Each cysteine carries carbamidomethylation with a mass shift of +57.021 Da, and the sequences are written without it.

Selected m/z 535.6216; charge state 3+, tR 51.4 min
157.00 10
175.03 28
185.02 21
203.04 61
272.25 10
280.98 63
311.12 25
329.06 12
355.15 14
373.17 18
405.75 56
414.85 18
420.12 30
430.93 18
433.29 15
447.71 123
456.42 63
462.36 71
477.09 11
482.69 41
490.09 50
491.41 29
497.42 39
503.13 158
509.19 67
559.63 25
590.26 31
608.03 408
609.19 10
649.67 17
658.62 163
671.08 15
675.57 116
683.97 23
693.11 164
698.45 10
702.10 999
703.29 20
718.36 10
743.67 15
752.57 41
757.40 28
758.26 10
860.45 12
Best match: TTSTPSGIAAKAVGSKE
P(correct): 99%
Modified residues: none
Chemical formula: C67H117N19O26
Monoisotopic mass: 1603.8417 Da
Error: +0.8 ppm
Bond coverage: 7 of 16
Species: Schizosaccharomyces pombe
Order taken from the database: P5-I8, A9-K11, A12-V13, G14-E17
Identified fragments: {"a2": 175.03, "b2-H2O": 185.02, "b2": 203.04, "y13^3+": 405.75, "y4": 420.12, "y6": 590.26, "y13^2+": 608.03, "y14^2+": 658.62, "y15-H2O^2+": 693.11, "y15^2+": 702.10, "y16^2+": 752.57, "y9": 860.45}

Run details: This sample is of Schizosaccharomyces pombe OY26 origin. Sample conditions: strain: oy26; material: whole cell lysate; extract: in-gel digest with GluC. Protein digestion was performed with Glu-C. Run on LTQ Orbitrap Elite, fragmented with CID. Fragment masses are of low resolution, good to about 0.5 m/z.